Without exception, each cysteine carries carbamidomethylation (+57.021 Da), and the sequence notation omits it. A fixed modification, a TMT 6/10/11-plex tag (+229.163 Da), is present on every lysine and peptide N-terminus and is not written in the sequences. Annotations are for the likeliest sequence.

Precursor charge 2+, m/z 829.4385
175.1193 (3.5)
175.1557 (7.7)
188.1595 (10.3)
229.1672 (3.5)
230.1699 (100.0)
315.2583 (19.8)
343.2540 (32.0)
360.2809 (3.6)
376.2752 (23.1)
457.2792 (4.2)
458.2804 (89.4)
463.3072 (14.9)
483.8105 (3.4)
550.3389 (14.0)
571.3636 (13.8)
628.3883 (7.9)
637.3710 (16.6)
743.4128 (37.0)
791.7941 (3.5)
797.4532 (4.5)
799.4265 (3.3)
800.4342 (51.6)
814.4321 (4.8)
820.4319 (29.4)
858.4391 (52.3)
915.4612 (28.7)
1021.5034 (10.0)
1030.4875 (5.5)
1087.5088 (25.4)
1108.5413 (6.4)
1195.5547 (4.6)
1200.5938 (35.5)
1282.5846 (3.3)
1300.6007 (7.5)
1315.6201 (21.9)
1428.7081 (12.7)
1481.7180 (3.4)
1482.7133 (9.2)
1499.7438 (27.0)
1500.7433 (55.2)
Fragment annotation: 376.28 y1 +K, 463.31 y2 +S, 550.34 y3 +S, 637.37 y4 +S, 800.43 y5 +Y, 915.46 y6 +D, 1030.49 y7 +D, 1087.51 y8 +G, 1200.59 y9 +L, 1315.62 y10 +D, 343.25 b1 +L, 458.28 b2 +D, 571.36 b3 +L, 628.39 b4 +G, 743.41 b5 +D, 858.44 b6 +D, 1021.50 b7 +Y, 1108.54 b8 +S, 315.26 a1, 820.43 parent-H2O++, 230.17 tag ion
Leading candidate: LDLGDDYSSSK
P(correct): 99%
PTMs: only the fixed ones
Monoisotopic mass: 1656.8612 Da
Precursor mass error: +0.7 ppm
Bond coverage: 10 of 10
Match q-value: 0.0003
Measured neutral mass: 1656.862 Da
Residues the ladder does not order: none

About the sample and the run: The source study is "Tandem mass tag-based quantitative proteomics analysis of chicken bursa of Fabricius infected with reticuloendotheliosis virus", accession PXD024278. This one is from Gallus gallus. Recorded for this sample: strain: specific-pathogen-free chicken; material: bursa of Fabricius; fraction: 5. The protein sample was treated with trypsin for digestion. Acquisition details: instrument Q Exactive Plus, fragmentation HCD.